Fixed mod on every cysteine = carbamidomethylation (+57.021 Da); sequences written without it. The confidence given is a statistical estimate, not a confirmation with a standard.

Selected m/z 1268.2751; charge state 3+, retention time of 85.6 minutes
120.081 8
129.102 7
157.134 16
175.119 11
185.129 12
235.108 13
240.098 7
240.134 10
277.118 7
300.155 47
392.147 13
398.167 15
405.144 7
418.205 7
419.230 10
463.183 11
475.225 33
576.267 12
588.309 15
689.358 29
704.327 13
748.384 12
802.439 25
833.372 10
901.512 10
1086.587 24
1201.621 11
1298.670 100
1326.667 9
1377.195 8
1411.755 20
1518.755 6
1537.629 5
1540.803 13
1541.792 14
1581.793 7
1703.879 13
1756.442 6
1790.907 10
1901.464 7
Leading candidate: ALDFEQEM[Oxidation]ATAASSSSLEKSYELPDGQVITIGNER
Match probability: 99%
Modifications: oxidation on M8
Monoisotopic mass: 3801.7891 Da
Precursor mass error: +3.8 ppm
Explained intensity: 78%
Precursor neutral mass: 3801.803 Da
Stretches of unproven order: A1-L2, F4-E5, M8-K19, G26-Q27, N33-E34
Peak assignments: 1298.670 -> y12; 300.155 -> b3; 475.225 -> y4; 689.358 -> y6; 802.439 -> y7; 1086.587 -> y10; 1411.755 -> y13; 157.134 -> a2; 588.309 -> y5; 398.167 -> int(PDGQ); 1540.803 -> y14; 704.327 -> b6; 392.147 -> int(DFE); 1703.879 -> y15; 185.129 -> b2; 576.267 -> b5; 1201.621 -> y11; 175.119 -> y1; 1790.907 -> y16; 833.372 -> b7; 901.512 -> y8; 120.081 -> immonium F; 418.205 -> y3; 405.144 -> int(QEM[Oxidation]); 277.118 -> int(FE)

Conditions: Sampled organism(s): Homo sapiens. The sample: clinical group: histologically normal; time: fetal; material: liver; extract: basic reversed-phase peptide fractionation; method: basic reversed-phase fractionation, LTQ Orbitrap Elite; fraction: 08. Fragmentation used: HCD.